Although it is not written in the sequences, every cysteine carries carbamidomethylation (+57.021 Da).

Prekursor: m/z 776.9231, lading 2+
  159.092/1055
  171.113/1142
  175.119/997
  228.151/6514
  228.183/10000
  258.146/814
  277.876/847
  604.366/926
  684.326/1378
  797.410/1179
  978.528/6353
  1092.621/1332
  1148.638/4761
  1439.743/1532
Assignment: IGSFGLGEDLLYLR (90%)
Mods: none
Calculated mass: 1551.8297 Da
Precursor mass error: +1.3 ppm
Intensity explained: 40%
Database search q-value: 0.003
Species: Equus caballus
Precursor neutral mass: 1551.832 Da
Peak labels:
171.11  b(2)
175.12  y(1)
258.15  b(3)
978.53  y(8)
1148.64  y(10)
1439.74  y(13)

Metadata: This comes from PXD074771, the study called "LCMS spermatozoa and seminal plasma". The biological material was derived from Equus caballus. Experimental condition: material: spermatozoa (semen pellet). Protein digestion was performed with trypsin. The fragmentation method was HCD, and the measurements were made on Q Exactive HF.